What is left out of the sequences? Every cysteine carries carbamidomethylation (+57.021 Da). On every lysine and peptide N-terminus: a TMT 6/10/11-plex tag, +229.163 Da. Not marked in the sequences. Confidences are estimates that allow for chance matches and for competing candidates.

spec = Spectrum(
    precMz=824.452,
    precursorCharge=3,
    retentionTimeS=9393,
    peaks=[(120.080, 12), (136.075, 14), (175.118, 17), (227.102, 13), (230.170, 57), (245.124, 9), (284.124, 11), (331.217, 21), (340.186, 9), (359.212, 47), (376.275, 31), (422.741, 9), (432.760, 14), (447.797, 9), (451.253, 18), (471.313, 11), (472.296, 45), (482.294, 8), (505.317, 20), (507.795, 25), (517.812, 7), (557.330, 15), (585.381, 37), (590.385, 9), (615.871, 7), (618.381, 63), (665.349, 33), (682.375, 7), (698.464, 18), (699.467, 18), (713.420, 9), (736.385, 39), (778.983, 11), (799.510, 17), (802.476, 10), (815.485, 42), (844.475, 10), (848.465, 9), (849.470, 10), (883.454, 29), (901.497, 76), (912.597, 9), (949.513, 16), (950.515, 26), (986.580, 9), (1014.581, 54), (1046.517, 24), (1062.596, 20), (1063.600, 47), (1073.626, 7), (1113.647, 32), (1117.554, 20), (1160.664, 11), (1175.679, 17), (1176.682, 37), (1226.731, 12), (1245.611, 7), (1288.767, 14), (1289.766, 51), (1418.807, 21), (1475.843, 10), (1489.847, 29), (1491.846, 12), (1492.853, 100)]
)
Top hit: ALGFPEGLVIQAYFACEK
ID confidence: 99%
Also possible: n/a
Monoisotopic mass: 2470.3336 Da | Intensity explained: 39% | Bond coverage: 14 of 17 | Protein match: UV excision repair protein RAD23 (RAD23B, A0ABI7WU66) | Location: 374-391 | Residues whose order the peaks leave open: A1-G3, P5-E6
Explained peaks:
| m/z | ion |
|---|---|
| 120.080 | imm. F |
| 136.075 | imm. Y |
| 230.170 | whole tag |
| 284.124 | internal PEG |
| 376.275 | y(1) |
| 471.313 | b(3) |
| 505.317 | y(2) |
| 590.385 | a(4) |
| 618.381 | b(4) |
| 665.349 | y(3) |
| 736.385 | y(4) |
| 844.475 | b(6) |
| 883.454 | y(5) |
| 901.497 | b(7) |
| 986.580 | a(8) |
| 1014.581 | b(8) |
| 1046.517 | y(6) |
| 1113.647 | b(9) |
| 1117.554 | y(7) |
| 1226.731 | b(10) |
| 1245.611 | y(8) |

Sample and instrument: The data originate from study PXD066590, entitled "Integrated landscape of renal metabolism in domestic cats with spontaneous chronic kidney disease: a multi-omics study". Sample from Felis catus. Sample details: material: kidney medulla. The proteins were cleaved with trypsin. Spectrometer: Orbitrap Fusion Lumos.